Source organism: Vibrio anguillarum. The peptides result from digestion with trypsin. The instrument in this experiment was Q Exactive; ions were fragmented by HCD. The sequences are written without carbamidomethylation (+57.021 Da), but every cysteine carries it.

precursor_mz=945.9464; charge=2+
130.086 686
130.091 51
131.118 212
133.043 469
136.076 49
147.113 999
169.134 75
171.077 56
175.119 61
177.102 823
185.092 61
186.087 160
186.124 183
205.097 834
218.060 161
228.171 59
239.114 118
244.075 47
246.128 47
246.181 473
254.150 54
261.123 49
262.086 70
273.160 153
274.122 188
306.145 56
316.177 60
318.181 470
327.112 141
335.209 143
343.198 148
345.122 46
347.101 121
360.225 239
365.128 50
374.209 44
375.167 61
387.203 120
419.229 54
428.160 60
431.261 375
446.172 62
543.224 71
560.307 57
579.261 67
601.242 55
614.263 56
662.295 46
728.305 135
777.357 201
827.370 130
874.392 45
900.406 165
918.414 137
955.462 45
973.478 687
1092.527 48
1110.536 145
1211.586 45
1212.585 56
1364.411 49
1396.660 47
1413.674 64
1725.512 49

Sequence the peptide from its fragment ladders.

Taking the precursor at m/z 945.9464 with its charge of 2+, we get a neutral mass of 1889.878 Da.

Here is the y series, read from the C-terminus and starting from water plus a proton (19.018):
y1 147.113: +128.095 = K
y2 246.181: +99.068 = V
y3 360.225: +114.044 = N
y4 431.261: +71.036 = A
y5 560.307: +129.046 = E
y7 777.357: +217.050 = a gap that fits C(+57.02) + G (order open)
y9 973.478: +196.121 = a gap that fits P + V (order open)
y10 1110.536: +137.058 = H
y11 1211.586: +101.050 = T
y13 1413.674: +202.088 = a gap that fits A + M, or T + T (order open)
Remainder from the last y ion to MH+: 477.21 = a gap, left open

b ladder, starting at 1.007 for a proton, read from the N-terminus:
b2 205.097: +204.090 = a gap that fits F + G (order open)
b3 318.181: +113.084 = L/I
b5 579.261: +261.080 = a gap that fits C(+57.02) + T, or M(+15.99) + N (order open)
b? 918.414: +339.153 = a gap, left open

Joining the ladders at b 318.181 and y 1413.674: 160.04 = C(+57.02)
Joining the ladders at b 579.261 and y 1413.674: 101.04 = T
Joining the ladders at b 579.261 and y 1211.586: 101.05 = T

That gives <gap 204.090>LCTTTH<gap 196.121><gap 217.050>EANVK; these steps do not settle the rest. Mass does not tell L from I, so L stands for either.

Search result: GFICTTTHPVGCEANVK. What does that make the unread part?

Gap 204.090 -> GF (204.090)
Gap 196.121 -> PV (196.121)
Gap 217.050 -> GC(+57.02) (217.052)
Its calculated mass is 1889.876 Da, and the precursor gives 1889.878.

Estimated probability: 99%
Peak annotations: y1-NH3 = 130.086, imm(C(cam)) = 133.043, y1 = 147.113, a2 = 177.102, internal AN = 186.087, b2 = 205.097, internal GC = 218.060, y2-H2O = 228.171, internal TH = 239.114, internal CT-H2O = 244.075, internal IC-CO = 246.128, y2 = 246.181, internal PVG = 254.150, internal CT = 262.086, internal IC = 274.122, b3 = 318.181, y3-NH3 = 343.198, internal GCE = 347.101, y3 = 360.225, internal ICT = 375.167, y4 = 431.261, internal VGCE = 446.172, internal PVGCE = 543.224, y5 = 560.307, b5 = 579.261, internal PVGCEA = 614.263, b6-H2O = 662.295, y7 = 777.357, b8-H2O = 900.406, b8 = 918.414, y9-H2O = 955.462, y9 = 973.478, y10-H2O = 1092.527, y10 = 1110.536, y11 = 1211.586, y11 13C = 1212.585, y13-NH3 = 1396.660, y13 = 1413.674